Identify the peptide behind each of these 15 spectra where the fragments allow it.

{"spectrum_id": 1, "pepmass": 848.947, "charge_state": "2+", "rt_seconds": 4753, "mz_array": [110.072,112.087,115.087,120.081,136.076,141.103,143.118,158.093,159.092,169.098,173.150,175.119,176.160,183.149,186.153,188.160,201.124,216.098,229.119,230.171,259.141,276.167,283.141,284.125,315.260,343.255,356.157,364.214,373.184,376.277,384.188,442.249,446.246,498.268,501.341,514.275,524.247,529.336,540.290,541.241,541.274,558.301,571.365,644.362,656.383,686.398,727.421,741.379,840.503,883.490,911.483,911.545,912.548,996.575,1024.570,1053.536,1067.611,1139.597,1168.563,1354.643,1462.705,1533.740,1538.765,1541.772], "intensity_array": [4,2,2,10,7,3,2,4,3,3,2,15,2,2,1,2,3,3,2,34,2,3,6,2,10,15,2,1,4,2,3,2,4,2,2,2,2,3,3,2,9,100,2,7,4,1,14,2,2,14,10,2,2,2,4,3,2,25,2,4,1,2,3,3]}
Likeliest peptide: (+229.16)-LWDD(-18.01)GIIDPANTR
Match confidence: good
Calculated monoisotopic mass: 1695.8783 Da
Matched intensity: 77%
Cleavages seen: 9 of 12
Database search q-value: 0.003
Peak assignments:
ion	m/z
y1	175.12
y2	276.17
y5	558.30
y10	1053.54
y11	1168.56
y12	1354.64
b1	343.26
b2	529.34
b3	644.36
b4	741.38
b6	911.48
b7	1024.57
b8	1139.60
y1-NH3	158.09
y2-NH3	259.14
y3-NH3	373.18
y5-H2O	540.29
y5-NH3	541.27
a1	315.26
a2	501.34
a6	883.49
a7	996.58
int PA-CO	141.10
int PA	169.10
int ID-CO	201.12
int NT	216.10
int ID	229.12
int PAN	283.14
int DPA	284.13
int PANT	384.19
imm. R-NH3	112.09
imm. W	159.09
whole tag	230.17

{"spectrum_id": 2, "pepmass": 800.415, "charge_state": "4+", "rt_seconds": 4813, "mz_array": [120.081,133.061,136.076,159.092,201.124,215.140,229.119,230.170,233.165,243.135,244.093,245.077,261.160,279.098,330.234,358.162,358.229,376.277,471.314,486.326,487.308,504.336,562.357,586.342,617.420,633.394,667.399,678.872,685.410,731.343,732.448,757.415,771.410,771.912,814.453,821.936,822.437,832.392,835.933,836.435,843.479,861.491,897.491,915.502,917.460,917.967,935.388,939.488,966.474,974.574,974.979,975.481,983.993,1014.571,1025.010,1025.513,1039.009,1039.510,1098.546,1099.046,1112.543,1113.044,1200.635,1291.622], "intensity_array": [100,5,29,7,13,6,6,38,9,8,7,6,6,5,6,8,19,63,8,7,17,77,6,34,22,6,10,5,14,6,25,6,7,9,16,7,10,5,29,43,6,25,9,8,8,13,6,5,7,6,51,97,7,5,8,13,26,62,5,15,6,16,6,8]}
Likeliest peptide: (+229.16)-QIDVETVADRNAEYDQFLEDIQK(+229.16) as its M+1 isotope
Match confidence: firm
Calculated monoisotopic mass: 3196.6294 Da
Matched intensity: 89%
Cleavages seen: 20 of 22
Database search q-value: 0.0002
Peak assignments:
ion	m/z
y1	376.28
y2	504.34
y3	617.42
y4	732.45
y5	861.49
y6	974.57
b1	358.23
b2	471.31
b3	586.34
b4	685.41
b5	814.45
b6	915.50
b7	1014.57
b9	1200.64
b10^2	678.87
b12^2	771.41
b13^2	835.93
b14^2	917.46
b15^2	974.98
b16^2	1039.01
b17^2	1112.54
y2-H2O	486.33
y2-NH3	487.31
y5-H2O	843.48
b4-H2O	667.40
b6-H2O	897.49
b15-NH3^2	966.47
a1	330.23
int TV	201.12
int LE-CO	215.14
int ID	229.12
int FL-CO	233.17
int LE	243.14
int DQ	244.09
int ED	245.08
int FL	261.16
int YD	279.10
int LED	358.16
imm. F	120.08
imm. Y	136.08
whole tag	230.17
b12^2 M+1	771.91
b13^2 M+1	836.44
b14^2 M+1	917.97
b15^2 M+1	975.48
b16^2 M+1	1039.51
b17^2 M+1	1113.04

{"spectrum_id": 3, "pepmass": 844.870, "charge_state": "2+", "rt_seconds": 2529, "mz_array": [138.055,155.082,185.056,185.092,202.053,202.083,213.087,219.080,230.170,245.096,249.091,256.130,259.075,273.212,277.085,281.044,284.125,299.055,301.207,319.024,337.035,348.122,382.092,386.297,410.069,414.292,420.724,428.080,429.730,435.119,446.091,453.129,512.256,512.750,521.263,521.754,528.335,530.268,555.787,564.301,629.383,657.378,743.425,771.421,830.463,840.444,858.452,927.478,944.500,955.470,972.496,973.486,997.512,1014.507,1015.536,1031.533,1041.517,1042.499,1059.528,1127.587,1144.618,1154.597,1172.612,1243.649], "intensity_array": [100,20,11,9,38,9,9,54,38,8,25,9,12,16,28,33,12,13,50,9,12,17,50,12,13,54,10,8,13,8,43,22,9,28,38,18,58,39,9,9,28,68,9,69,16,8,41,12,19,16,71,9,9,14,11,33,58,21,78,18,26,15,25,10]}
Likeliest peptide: (+229.16)-ALNENSNSLAM(+15.99)EC(+47.98)
Match confidence: fair
Peak assignments:
ion	m/z
y2	299.06
y3	446.09
b1	301.21
b2	414.29
b3	528.34
b4	657.38
b5	771.42
b6	858.45
b7	972.50
b8	1059.53
b9	1172.61
b10	1243.65
y2-H2O	281.04
y3-CH4SO	382.09
y3-H2O	428.08
y4-CH4SO	453.13
b6-H2O	840.44
b7-NH3	955.47
b8-H2O	1041.52
b8-NH3	1042.50
b9-H2O	1154.60
a1	273.21
a2	386.30
a4	629.38
a5	743.43
a6	830.46
a7	944.50
a8	1031.53
a9	1144.62
int NS	202.08
int AM(+15.99)	219.08
int M(+15.99)E-CO	249.09
int M(+15.99)E-H2O	259.08
int M(+15.99)E	277.09
int AM(+15.99)E	348.12
whole tag	230.17

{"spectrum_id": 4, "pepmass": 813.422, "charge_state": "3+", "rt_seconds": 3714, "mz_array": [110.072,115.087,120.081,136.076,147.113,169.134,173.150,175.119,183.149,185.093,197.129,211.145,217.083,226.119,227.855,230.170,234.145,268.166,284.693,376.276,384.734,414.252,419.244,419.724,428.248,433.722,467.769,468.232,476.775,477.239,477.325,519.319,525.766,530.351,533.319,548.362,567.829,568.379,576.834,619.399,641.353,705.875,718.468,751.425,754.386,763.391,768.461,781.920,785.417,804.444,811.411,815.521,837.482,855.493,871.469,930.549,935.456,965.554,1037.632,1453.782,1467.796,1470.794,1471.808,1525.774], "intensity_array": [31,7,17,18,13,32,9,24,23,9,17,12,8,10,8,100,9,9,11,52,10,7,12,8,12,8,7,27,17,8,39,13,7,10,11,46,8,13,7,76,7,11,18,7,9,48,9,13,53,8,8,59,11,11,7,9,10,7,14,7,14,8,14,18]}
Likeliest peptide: (+229.16)-RLS(+79.97)AESPISEEDPVAATK(+229.16)
Match confidence: firm
Calculated monoisotopic mass: 2437.2507 Da
Matched intensity: 68%
Cleavages seen: 10 of 17
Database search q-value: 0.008
Peak assignments:
ion	m/z
y1	376.28
y2	477.33
y3	548.36
y4	619.40
y5	718.47
y6	815.52
y7	930.55
b5^2	433.72
b6^2	477.24
b7^2	525.77
y3-H2O	530.35
y12-H2O	1467.80
b3-H3PO4	568.38
b3-H3PO4^2	284.69
b5-H3PO4	768.46
b5-H3PO4^2	384.73
b6-H3PO4	855.49
b6-H2O	935.46
b6-H3PO4^2	428.25
b6-H2O^2	468.23
b7-H3PO4^2	476.78
b8-H3PO4^2	533.32
b9-H3PO4^2	576.83
b10-H3PO4^2	641.35
b11-H3PO4^2	705.88
b12-H3PO4	1525.77
b12-H3PO4^2	763.39
int PV-CO	169.13
int PI-CO	183.15
int SP	185.09
int PV	197.13
int PI	211.15
int ES	217.08
int PVA	268.17
whole tag	230.17

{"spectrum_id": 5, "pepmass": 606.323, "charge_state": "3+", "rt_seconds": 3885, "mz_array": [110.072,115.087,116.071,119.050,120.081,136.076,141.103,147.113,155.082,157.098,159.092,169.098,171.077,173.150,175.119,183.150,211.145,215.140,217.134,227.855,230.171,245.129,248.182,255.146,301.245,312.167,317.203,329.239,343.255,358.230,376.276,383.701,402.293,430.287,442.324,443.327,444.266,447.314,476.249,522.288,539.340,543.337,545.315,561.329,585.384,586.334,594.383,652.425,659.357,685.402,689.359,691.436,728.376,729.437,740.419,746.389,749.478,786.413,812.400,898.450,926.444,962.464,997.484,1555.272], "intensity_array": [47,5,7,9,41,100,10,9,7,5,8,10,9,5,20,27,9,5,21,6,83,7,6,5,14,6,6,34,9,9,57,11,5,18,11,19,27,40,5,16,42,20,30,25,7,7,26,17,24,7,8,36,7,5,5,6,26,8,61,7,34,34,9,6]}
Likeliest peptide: (+229.16)-VTDNSTDYPFAK(+229.16) as its M+1 isotope
Match confidence: firm
Calculated monoisotopic mass: 1814.9456 Da
Matched intensity: 46%
Cleavages seen: 10 of 11
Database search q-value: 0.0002
Peak assignments:
ion	m/z
y1	376.28
y2	447.31
y3	594.38
y4	691.44
b1	329.24
b2	430.29
b3	545.32
b4	659.36
b5	746.39
b7	962.46
b5-H2O	728.38
a1	301.25
a2	402.29
imm. F	120.08
imm. Y	136.08
whole tag	230.17

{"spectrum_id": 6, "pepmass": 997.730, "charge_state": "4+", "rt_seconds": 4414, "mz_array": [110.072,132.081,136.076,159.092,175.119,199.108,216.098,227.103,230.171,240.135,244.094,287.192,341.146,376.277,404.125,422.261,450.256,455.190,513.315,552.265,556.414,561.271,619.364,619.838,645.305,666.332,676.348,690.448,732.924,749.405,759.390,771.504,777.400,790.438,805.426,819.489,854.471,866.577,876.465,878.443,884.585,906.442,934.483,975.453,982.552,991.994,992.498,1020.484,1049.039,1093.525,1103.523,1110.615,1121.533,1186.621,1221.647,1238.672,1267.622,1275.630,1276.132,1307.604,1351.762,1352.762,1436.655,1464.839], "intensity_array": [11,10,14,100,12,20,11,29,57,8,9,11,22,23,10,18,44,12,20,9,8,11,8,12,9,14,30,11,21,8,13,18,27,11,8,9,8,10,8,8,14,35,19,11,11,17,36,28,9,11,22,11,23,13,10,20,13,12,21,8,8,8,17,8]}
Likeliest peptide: (+229.16)-GYPETENTWEPENNLDC(+57.02)QDLIQQYEASRK(+229.16) as its M+2 isotope
Match confidence: firm
Calculated monoisotopic mass: 3984.8842 Da
Matched intensity: 79%
Cleavages seen: 21 of 28
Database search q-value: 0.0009
Peak assignments:
ion	m/z
y1	376.28
y4	690.45
y5	819.49
y6	982.55
y7	1110.62
y8	1238.67
y8^2	619.84
y9	1351.76
y10	1464.84
y10^2	732.92
y11^2	790.44
y12^2	854.47
y13^2	934.48
y14^2	991.99
y19^2	1275.63
b1	287.19
b2	450.26
b4	676.35
b5	777.40
b6	906.44
b7	1020.48
b8	1121.53
b9	1307.60
b10	1436.66
y8-NH3	1221.65
b5-H2O	759.39
b8-H2O	1103.52
a2	422.26
a5	749.41
a6	878.44
int PE-CO	199.11
int NT	216.10
int PE	227.10
int EN	244.09
int PEN	341.15
int DC(+57.02)Q	404.13
int PENN	455.19
imm. Y	136.08
imm. W	159.09
whole tag	230.17
y14^2 M+1	992.50
y19^2 M+1	1276.13
y9 M+1	1352.76

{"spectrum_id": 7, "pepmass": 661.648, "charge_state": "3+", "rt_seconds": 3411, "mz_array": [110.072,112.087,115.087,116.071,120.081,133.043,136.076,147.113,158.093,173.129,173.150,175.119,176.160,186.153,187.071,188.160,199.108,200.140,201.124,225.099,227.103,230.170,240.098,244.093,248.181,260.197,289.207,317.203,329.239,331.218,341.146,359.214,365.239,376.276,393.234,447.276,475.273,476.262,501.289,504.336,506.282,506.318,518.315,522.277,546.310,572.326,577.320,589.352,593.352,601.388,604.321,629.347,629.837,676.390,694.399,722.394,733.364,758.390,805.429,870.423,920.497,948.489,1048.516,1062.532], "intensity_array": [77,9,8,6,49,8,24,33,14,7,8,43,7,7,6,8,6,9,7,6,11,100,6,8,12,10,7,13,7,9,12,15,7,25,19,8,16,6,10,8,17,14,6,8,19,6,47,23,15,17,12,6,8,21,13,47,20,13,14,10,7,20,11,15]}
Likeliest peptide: (+229.16)-EFAVEQDHEQAM(+15.99)FR as its M+1 isotope
Match confidence: fair
Competing matches: (+229.16)-EFAVEQDH(+15.99)EQAMFR as its M+1 isotope [speculative]
Peak assignments under the best match:
ion	m/z
y1	175.12
b1	359.21
b2	506.28
b3	577.32
b4	676.39
b5	805.43
b7	1048.52
y1-NH3	158.09
y4-CH4SO	476.26
y5-CH4SO	604.32
y6-CH4SO	733.36
y7-CH4SO	870.42
a1	331.22
imm. H	110.07
imm. R-NH3	112.09
imm. F	120.08
whole tag	230.17

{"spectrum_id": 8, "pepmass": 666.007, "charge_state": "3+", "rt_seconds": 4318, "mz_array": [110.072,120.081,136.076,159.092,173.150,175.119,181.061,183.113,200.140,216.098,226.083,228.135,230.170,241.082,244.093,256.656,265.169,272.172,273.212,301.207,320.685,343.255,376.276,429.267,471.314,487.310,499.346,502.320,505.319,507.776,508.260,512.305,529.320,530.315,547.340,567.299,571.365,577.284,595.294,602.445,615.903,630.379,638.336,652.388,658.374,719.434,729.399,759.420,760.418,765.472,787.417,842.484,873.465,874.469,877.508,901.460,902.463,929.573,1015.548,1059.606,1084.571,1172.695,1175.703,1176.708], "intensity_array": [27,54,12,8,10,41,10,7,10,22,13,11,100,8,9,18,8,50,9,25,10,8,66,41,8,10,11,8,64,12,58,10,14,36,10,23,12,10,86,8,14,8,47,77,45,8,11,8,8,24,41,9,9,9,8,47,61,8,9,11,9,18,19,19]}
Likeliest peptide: (+229.16)-AVEEDQM(+15.99)QRTSRSGR as its M+1 isotope
Match confidence: tentative
Peak assignments:
ion	m/z
y1	175.12
b1	301.21
b3	529.32
b6	901.46
a1	273.21
whole tag	230.17
b6 M+1	902.46

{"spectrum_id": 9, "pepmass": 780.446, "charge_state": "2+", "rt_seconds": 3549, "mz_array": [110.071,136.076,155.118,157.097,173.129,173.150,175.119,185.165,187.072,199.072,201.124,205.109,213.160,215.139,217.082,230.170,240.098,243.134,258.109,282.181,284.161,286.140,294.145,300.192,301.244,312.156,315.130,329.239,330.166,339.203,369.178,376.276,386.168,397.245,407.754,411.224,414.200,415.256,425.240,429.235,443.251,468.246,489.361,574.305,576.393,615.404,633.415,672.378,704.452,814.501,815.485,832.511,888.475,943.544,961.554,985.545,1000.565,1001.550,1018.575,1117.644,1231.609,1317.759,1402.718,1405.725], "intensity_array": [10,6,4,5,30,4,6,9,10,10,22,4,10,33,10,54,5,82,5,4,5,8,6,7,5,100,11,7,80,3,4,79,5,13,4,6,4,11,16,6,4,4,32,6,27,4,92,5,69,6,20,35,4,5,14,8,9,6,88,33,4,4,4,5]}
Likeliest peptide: IESIVGEQAGSIK(+229.16)
Match confidence: firm
Calculated monoisotopic mass: 1558.8769 Da
Matched intensity: 90%
Cleavages seen: 11 of 12
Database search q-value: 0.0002
Peak assignments:
ion	m/z
y1	376.28
y2	489.36
y3	576.39
y4	633.42
y5	704.45
y6	832.51
y7	961.55
y8	1018.58
y9	1117.64
y11	1317.76
b2	243.13
b3	330.17
b4	443.25
y4-H2O	615.40
y6-H2O	814.50
y6-NH3	815.49
y6-H2O^2	407.75
y7-H2O	943.54
y8-H2O	1000.57
y8-NH3	1001.55
b3-H2O	312.16
b4-H2O	425.24
a2	215.14
a4	415.26
int VG	157.10
int SI-CO	173.13
int IV-CO	185.17
int GE	187.07
int ES-H2O	199.07
int SI	201.12
int IV	213.16
int ES	217.08
int EQ-H2O	240.10
int EQ	258.11
int SIV-H2O	282.18
int VGE	286.14
int SIV	300.19
int GEQ	315.13
int GEQA	386.17
int VGEQ	414.20
int ESIV	429.24
whole tag	230.17

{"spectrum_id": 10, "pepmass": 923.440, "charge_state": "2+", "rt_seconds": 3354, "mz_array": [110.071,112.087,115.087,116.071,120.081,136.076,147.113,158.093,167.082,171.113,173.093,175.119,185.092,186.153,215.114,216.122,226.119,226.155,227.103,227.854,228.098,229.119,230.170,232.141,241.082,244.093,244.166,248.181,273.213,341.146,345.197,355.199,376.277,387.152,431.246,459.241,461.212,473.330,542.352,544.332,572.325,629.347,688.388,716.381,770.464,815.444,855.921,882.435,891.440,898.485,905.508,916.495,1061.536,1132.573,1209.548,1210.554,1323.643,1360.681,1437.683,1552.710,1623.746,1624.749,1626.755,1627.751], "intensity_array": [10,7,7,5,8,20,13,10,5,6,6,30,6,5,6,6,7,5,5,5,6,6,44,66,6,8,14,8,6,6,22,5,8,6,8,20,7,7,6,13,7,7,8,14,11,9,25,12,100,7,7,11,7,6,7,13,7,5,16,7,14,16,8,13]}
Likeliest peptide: (+229.16)-DNLGSVTYSAM(+15.99)NDGR as its M+1 isotope
Match confidence: firm
Calculated monoisotopic mass: 1843.8573 Da
Matched intensity: 43%
Cleavages seen: 10 of 14
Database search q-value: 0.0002
Peak assignments:
ion	m/z
y1	175.12
y2	232.14
y4	461.21
b1	345.20
b2	459.24
b3	572.33
b4	629.35
b5	716.38
b6	815.44
b7	916.50
y1-NH3	158.09
y2-NH3	215.11
y12-CH4SO	1209.55
b7-H2O	898.49
a2	431.25
a3	544.33
a5	688.39
imm. R-NH3	112.09
imm. Y	136.08
whole tag	230.17
y12-CH4SO M+1	1210.55

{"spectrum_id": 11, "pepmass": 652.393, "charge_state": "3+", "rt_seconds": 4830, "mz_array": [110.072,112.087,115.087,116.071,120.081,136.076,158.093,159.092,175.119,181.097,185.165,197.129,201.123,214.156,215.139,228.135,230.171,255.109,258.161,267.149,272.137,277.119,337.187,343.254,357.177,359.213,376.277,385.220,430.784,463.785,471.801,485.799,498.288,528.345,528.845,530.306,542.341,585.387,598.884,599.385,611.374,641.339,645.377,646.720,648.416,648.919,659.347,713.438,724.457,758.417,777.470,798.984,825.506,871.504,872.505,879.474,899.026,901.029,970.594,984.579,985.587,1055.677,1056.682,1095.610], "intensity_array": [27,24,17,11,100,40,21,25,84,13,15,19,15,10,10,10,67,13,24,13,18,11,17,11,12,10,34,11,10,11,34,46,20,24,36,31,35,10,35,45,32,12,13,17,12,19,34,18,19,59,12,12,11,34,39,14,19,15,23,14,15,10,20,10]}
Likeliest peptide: (+229.16)-ERILTQIIVEQLNR as its M+1 isotope
Match confidence: firm
Calculated monoisotopic mass: 1953.1574 Da
Matched intensity: 54%
Cleavages seen: 8 of 13
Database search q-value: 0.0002
Peak assignments:
ion	m/z
y1	175.12
y4	530.31
y5	659.35
y6	758.42
y7	871.50
y8	984.58
b1	359.21
b2^2	258.16
b6	970.59
b6^2	485.80
b7^2	542.34
b8^2	598.88
b9^2	648.42
y1-NH3	158.09
y2-NH3	272.14
y3-NH3	385.22
y5-H2O	641.34
y9-NH3	1095.61
b2-NH3	498.29
b3-NH3	611.37
b4-NH3	724.46
b5-NH3	825.51
int VEQ	357.18
imm. R-NH3	112.09
whole tag	230.17
b8^2 M+1	599.39
b9^2 M+1	648.92
y7 M+1	872.51
y8 M+1	985.59

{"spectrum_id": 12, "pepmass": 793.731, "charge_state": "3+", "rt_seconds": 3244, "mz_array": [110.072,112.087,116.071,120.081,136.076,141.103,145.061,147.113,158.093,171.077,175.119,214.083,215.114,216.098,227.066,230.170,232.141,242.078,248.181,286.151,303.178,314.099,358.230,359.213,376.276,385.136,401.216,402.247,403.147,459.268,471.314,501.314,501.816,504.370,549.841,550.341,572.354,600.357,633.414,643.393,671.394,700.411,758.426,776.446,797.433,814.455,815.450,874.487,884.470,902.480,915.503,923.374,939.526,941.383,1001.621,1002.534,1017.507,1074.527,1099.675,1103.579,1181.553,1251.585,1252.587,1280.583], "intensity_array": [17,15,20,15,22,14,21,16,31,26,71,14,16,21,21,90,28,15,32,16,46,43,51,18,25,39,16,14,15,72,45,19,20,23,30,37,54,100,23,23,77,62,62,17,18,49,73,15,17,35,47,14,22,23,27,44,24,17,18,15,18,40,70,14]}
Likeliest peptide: (+229.16)-QLEASGSN(+0.98)GSNTSTNGALGVAGR as its M+1 isotope
Match confidence: good
Calculated monoisotopic mass: 2377.1672 Da
Matched intensity: 62%
Cleavages seen: 21 of 22
Peak assignments:
ion	m/z
y1	175.12
y2	232.14
y3	303.18
y4	402.25
y5	459.27
y6	572.35
y7	643.39
y8	700.41
y9	814.46
y10	915.50
y11	1002.53
y12	1103.58
b1	358.23
b2	471.31
b3	600.36
b4	671.39
b5	758.43
b6	815.45
b7	902.48
b8	1017.51
b9	1074.53
y1-NH3	158.09
y2-NH3	215.11
y3-NH3	286.15
b6-H2O	797.43
b7-H2O	884.47
a7	874.49
int SG	145.06
int NT	216.10
imm. R-NH3	112.09
whole tag	230.17

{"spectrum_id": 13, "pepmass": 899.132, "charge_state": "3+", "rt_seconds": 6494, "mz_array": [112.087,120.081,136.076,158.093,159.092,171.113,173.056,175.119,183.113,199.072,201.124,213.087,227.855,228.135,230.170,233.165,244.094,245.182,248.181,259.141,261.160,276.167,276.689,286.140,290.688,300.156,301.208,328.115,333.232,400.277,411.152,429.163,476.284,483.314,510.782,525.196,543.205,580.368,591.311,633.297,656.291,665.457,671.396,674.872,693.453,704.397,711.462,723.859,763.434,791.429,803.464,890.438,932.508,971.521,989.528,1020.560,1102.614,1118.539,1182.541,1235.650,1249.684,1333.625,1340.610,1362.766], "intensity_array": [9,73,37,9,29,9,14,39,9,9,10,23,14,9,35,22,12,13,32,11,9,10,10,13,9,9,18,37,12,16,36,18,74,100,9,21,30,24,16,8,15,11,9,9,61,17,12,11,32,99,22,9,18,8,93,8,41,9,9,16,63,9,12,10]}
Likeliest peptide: (+229.16)-AVT(+79.97)PLPDDTNIFLGEVIDSLTR
Match confidence: firm
Calculated monoisotopic mass: 2694.3720 Da
Matched intensity: 77%
Cleavages seen: 15 of 21
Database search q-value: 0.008
Peak assignments:
ion	m/z
y1	175.12
y2	276.17
y4	476.28
y5	591.31
y6	704.40
y7	803.46
y8	932.51
y9	989.53
y10	1102.61
y11	1249.68
y12	1362.77
b1	301.21
b2	400.28
b5	791.43
b8	1118.54
b10	1333.63
y1-NH3	158.09
y2-NH3	259.14
y9-H2O	971.52
b3-H3PO4	483.31
b4-H3PO4	580.37
b5-H3PO4	693.45
b8-H3PO4	1020.56
b10-H3PO4	1235.65
a5	763.43
int LG	171.11
int SL-H2O	183.11
int SL	201.12
int PD	213.09
int NI	228.14
int IF-CO	233.17
int IF	261.16
int GEV	286.14
int LGE	300.16
int PDD	328.12
int PDDT	429.16
int PDDTN	543.21
int PDDTNI	656.29
imm. R-NH3	112.09
imm. F	120.08
whole tag	230.17

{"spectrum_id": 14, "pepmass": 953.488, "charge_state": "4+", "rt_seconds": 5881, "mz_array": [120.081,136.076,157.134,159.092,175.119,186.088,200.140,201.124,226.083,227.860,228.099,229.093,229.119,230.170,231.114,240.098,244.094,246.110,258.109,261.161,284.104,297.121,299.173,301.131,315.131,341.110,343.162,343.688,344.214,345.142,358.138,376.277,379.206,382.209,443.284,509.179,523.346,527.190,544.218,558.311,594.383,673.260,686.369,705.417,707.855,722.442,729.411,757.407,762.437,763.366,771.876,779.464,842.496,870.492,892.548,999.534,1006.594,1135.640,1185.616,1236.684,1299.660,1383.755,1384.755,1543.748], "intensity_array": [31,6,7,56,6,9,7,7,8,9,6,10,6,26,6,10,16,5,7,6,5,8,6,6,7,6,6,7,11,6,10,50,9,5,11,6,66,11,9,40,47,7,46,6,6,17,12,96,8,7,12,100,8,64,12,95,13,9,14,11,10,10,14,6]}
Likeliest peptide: (+229.16)-NVDQAIEWNNEVEQGLSSAIFTENIGQAFK(+229.16) as its M+1 isotope
Match confidence: tentative
Competing matches: (+229.16)-NVDQAIEWNNEVEQ(+0.98)GLSSAIFTENIGQAFK(+229.16) [speculative]; (+229.16)-NVDQAIEWNN(+0.98)EVEQGLSSAIFTENIGQAFK(+229.16) [speculative]
Peak assignments under the best match:
ion	m/z
y1	376.28
y2	523.35
y3	594.38
y4	722.44
y5	779.46
y6	892.55
y7	1006.59
y8	1135.64
y9	1236.68
y10	1383.76
b1	344.21
b2	443.28
b3	558.31
b4	686.37
b5	757.41
b6	870.49
b7	999.53
b8	1185.62
b9	1299.66
y4-NH3	705.42
y5-NH3	762.44
a5	729.41
a6	842.50
int QG	186.09
int LS	201.12
int SSA-H2O	228.10
int NN	229.09
int EV	229.12
int EQ-H2O	240.10
int DQ	244.09
int SSA	246.11
int EQ	258.11
int IF	261.16
int QGL	299.17
int WN	301.13
int DQA	315.13
int VDQ	343.16
int TEN	345.14
int NNE	358.14
int EWNN	544.22
imm. F	120.08
imm. W	159.09
whole tag	230.17
y10 M+1	1384.76

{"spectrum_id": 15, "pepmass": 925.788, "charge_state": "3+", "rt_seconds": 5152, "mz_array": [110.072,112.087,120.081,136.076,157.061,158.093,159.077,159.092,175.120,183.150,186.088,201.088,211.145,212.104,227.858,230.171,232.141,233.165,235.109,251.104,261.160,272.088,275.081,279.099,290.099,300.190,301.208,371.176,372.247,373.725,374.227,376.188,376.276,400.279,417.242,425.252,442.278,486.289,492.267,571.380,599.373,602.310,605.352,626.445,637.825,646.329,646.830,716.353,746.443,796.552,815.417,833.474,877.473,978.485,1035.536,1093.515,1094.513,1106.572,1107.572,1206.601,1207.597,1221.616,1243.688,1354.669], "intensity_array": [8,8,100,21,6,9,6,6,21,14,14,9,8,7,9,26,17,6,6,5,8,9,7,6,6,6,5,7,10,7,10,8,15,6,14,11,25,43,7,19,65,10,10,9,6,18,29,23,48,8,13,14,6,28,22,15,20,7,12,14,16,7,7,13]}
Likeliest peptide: (+229.16)-AANLFSSDANAEFLDYVNC(+57.02)PIGR as its M+2 isotope
Match confidence: firm
Calculated monoisotopic mass: 2772.3380 Da
Matched intensity: 77%
Cleavages seen: 17 of 22
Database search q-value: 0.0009
Peak assignments:
ion	m/z
y1	175.12
y2	232.14
y4	442.28
y5	602.31
y6	716.35
y7	815.42
y8	978.49
y9	1093.52
y10	1206.60
b1	301.21
b2	372.25
b3	486.29
b4	599.37
b5	746.44
b6	833.47
b8	1035.54
b9	1106.57
y1-NH3	158.09
y4-NH3	425.25
a4	571.38
int PI-CO	183.15
int AN	186.09
int AE	201.09
int PI	211.15
int LF-CO	233.17
int FS	235.11
int DY-CO	251.10
int LF	261.16
int SSD-H2O	272.09
int NC(+57.02)	275.08
int DY	279.10
int SSD	290.10
int C(+57.02)PI	371.18
int FLD	376.19
imm. R-NH3	112.09
imm. F	120.08
imm. Y	136.08
whole tag	230.17
y9 M+1	1094.51
b9 M+1	1107.57
y10 M+1	1207.60

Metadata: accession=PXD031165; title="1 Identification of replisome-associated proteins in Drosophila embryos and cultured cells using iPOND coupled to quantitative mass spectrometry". Organism of origin: Drosophila melanogaster. The sample: extract: iPOND streptavidin pull-down of EdU-labelled nascent chromatin; multiplexed conditions: EdU pulse and thymidine chase replicates. Protease used: trypsin. The technique used to fragment the peptides was HCD.